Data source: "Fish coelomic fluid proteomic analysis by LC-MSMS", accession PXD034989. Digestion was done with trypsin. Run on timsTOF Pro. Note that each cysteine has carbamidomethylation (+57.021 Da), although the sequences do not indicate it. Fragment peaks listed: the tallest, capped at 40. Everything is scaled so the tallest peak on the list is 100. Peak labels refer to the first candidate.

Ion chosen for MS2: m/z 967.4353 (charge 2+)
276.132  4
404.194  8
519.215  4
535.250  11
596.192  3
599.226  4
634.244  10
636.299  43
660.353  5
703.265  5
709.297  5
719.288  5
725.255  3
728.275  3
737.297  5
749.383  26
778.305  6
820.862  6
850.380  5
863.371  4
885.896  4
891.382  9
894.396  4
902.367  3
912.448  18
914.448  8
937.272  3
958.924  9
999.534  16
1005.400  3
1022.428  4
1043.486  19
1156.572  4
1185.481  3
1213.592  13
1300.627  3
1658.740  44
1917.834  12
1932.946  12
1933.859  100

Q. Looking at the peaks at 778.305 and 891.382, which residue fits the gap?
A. Delta = 113.077; match: leucine or isoleucine (L/I) (residue mass 113.084).

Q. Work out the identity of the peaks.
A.
b2	276.13
b3	404.19
b4	519.22
y4	535.25
b5	634.24
y5	636.30
b6-18	703.27
y6	749.38
b7	778.31
y14-18^2	820.86
b8	891.38
y7	912.45
precursor-17^2	958.92
b9-17	1005.40
b9	1022.43
y8	1043.49
y9	1156.57
b10	1185.48
y10	1213.59
y11	1300.63
y14	1658.74
precursor	1933.86

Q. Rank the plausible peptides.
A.
* FQQDDSGLMYITCDLK	99%

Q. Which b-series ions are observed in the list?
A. b2, b3, b4, b5, b7, b8, b9 and b10.

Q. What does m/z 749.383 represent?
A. Ion: y6. m/z: 749.383. Corresponds to the last 6 residues (ITCDLK), charge 1+.